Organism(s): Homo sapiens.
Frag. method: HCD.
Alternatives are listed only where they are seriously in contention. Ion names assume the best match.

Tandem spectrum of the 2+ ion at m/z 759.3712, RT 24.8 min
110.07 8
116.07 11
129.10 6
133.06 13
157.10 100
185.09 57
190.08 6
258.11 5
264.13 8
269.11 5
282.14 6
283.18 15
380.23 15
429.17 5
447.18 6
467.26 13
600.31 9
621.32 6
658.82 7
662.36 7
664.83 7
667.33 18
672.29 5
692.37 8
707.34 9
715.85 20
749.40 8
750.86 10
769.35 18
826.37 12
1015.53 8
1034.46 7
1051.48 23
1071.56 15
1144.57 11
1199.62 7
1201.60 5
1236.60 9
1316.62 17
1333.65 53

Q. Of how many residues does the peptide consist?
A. Number of residues: 15.

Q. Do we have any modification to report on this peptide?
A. No, none.

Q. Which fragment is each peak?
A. 157.10 = a2, 185.09 = b2, 1333.65 = y13, 1051.48 = y10, 715.85 = y14(2+), 769.35 = y7, 667.33 = y13(2+), 1316.62 = y13-17, 283.18 = internal PGK, 380.23 = internal PPGK, 1071.56 = b11, 467.26 = b5, 133.06 = y1, 826.37 = y8, 750.86 = precursor-17(2+), 707.34 = y14-17(2+), 600.31 = b12(2+), 1236.60 = y12, 264.13 = b3-18, 692.37 = b7, 749.40 = b8, 658.82 = y13-17(2+), 1034.46 = y10-17, 1199.62 = b12, 664.83 = b13(2+), 282.14 = b3, 447.18 = y4, 190.08 = y2, 672.29 = y6, 429.17 = y4-18, 258.11 = internal QE

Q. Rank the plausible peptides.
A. SPPGKPQGPPQQEGN, 0.99

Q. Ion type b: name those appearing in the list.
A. b2, b3, b5, b7, b8, b11, b12 and b13.